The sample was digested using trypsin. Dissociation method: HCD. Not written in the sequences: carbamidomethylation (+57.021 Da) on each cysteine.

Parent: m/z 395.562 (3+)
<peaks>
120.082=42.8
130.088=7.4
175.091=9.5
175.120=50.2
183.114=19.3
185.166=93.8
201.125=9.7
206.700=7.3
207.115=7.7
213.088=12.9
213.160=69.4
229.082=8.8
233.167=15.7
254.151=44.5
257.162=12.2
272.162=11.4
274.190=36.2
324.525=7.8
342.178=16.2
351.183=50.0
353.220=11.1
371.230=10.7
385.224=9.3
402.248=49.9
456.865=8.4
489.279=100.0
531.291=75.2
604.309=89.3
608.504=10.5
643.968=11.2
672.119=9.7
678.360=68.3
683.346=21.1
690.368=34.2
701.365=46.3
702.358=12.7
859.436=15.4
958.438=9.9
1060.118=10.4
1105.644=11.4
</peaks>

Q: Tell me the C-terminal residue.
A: Arginine, R.

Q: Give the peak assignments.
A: 175.120 y1 +R, 274.190 y2 +V, 402.248 y3 +Q, 489.279 y4 +S, 604.309 y5 +D, 701.365 y6 +P, 351.183 y6^2, 859.436 y8 +SA, 213.160 b2 +LV, 257.162 y2-NH3, 385.224 y3-NH3, 683.346 y6-H2O, 342.178 y6-H2O^2, 185.166 a2, 183.114 int IS-H2O, 201.125 int IS, 213.088 int PD, 254.151 int ISA-H2O, 272.162 int ISA, 371.230 int VISA

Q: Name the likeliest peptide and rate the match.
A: LVISAPDSQVR
Conf.: confident